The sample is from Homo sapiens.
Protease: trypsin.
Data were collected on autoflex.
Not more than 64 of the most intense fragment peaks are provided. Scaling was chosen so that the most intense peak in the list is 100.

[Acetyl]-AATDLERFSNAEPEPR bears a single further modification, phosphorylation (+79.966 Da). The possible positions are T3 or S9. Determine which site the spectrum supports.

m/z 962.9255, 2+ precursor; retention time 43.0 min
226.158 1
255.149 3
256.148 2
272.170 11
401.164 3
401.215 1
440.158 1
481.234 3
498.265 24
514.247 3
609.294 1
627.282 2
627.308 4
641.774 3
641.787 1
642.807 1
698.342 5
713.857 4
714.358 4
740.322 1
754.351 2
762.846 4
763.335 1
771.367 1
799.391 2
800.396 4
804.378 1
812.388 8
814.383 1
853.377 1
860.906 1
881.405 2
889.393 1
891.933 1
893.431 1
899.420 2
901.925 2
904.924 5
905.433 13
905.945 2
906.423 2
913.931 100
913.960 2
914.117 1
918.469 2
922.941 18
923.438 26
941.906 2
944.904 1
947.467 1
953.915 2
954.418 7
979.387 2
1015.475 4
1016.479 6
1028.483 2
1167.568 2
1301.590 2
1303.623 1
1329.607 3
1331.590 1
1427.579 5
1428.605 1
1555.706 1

[Acetyl]-AATDLERFS[Phospho]NAEPEPR, with S9 as the site. Placement on S9 fits b4 at 401.164, b5 at 514.247 and y12^2 at 762.846; placement on T3 does not.

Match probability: 99%
Ion assignments:
913.931  prec-H3PO4^2
498.265  y4
272.170  y2
812.388  y7
954.418  prec-NH3^2
698.342  y6
1427.579  b12
1015.475  b9-H3PO4
762.846  y12^2
627.308  y5
714.358  y12-H3PO4^2+i
713.857  y12-H3PO4^2
255.149  y2-NH3
514.247  b5
481.234  y4-NH3
401.164  b4
1329.607  b12-H3PO4
953.915  prec-H2O^2
1028.483  y9-H3PO4
799.391  b7
881.405  y8-H3PO4
979.387  y8
1555.706  b14-H3PO4
641.787  y10^2
401.215  y3
609.294  y5-H2O
771.367  y13-H3PO4^2